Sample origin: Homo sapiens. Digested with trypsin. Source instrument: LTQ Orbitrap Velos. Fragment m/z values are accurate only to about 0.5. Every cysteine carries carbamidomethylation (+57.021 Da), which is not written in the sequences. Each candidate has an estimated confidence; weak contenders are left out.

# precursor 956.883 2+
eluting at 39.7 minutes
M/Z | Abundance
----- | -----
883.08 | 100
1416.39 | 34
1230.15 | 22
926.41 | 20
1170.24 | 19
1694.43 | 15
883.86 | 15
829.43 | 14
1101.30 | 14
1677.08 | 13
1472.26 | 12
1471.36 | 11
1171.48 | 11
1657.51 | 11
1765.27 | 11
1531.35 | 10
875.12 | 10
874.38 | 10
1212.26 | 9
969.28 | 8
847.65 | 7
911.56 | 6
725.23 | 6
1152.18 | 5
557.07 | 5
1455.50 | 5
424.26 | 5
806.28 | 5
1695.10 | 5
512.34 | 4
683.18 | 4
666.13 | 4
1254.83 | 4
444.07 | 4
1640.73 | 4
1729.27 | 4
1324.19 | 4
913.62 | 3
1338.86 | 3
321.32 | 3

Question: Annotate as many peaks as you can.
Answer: 683.18 y6, 926.41 y8, 1170.24 y10, 1471.36 y13, 1657.51 y15, 557.07 b6, 1101.30 b11, 1230.15 b12, 1416.39 b14, 1531.35 b15, 1694.43 b16, 1765.27 b17, 666.13 y6-17, 1152.18 y10-18, 424.26 b5-18, 725.23 b8-18, 969.28 b10-18, 1212.26 b12-18, 1472.26 y13 isotope

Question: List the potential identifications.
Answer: AALSVDGEDENEGEDYAE [99%]

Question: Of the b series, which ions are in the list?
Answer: b6, b11, b12, b14, b15, b16 and b17.